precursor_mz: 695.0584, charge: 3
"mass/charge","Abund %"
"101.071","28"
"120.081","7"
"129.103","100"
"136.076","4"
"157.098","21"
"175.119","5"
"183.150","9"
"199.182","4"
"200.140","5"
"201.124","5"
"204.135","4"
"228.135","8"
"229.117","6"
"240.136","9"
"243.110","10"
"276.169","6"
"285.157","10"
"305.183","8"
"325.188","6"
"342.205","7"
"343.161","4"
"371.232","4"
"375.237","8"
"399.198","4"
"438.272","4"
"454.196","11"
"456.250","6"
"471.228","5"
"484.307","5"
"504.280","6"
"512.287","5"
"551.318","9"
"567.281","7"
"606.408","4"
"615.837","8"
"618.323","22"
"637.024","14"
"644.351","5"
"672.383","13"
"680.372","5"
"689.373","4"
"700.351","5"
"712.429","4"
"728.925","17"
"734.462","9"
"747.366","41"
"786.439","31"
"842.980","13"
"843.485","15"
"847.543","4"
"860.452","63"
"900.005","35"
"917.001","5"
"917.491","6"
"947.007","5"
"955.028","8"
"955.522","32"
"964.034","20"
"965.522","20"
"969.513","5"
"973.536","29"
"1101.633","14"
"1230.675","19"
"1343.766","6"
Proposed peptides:
  GVQNLDLIEKIIENEVTR	secure
Mods: none
Monoisotopic mass: 2082.1321 Da
Protein: Glutamyl-tRNA(Gln) amidotransferase subunit E (gatE, Q6LXT2)
Protein positions: 241-258
Precursor neutral mass: 2082.153 Da
Stretches of unproven order: G1-V2
Peak identities: 101.07 [Q immonium], 129.10 [a2], 157.10 [b2], 175.12 [y1], 200.14 [internal VQ-CO], 201.12 [internal VT], 228.14 [internal VQ], 229.12 [internal LD], 243.11 [internal QN], 276.17 [y2], 285.16 [b3], 342.21 [internal LDL], 343.16 [internal NLD], 371.23 [internal IEK], 375.24 [y3], 399.20 [b4], 456.25 [internal NLDL], 504.28 [y4], 512.29 [b5], 551.32 [y9²⁺], 615.84 [y10²⁺], 618.32 [y5], 672.38 [y11²⁺], 689.37 [parent-NH3³⁺], 728.93 [y12²⁺], 747.37 [y6], 786.44 [y13²⁺], 842.98 [y14²⁺], 843.49 [y14²⁺ M+1], 860.45 [y7], 900.01 [y15²⁺], 955.03 [b17²⁺], 955.52 [y8-H2O], 964.03 [y16²⁺], 973.54 [y8], 1101.63 [y9], 1230.68 [y10], 1343.77 [y11]

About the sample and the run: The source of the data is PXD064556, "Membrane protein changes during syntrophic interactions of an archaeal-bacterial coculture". Organisms in this study: Nitratidesulfovibrio vulgaris str. Hildenborough and Methanococcus maripaludis S2. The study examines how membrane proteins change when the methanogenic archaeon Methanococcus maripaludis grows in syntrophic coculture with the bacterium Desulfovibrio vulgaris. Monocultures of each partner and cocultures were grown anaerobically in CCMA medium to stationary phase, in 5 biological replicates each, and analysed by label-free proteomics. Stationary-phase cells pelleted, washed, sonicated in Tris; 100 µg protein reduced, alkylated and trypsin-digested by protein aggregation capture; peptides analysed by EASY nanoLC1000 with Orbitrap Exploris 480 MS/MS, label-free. Conditions of this sample: material: whole cells; medium: CCMA medium, anaerobic, 37 °C; time: stationary phase. Proteolysis was carried out with trypsin. MS2 spectra: HCD, acquired on Orbitrap Exploris 480.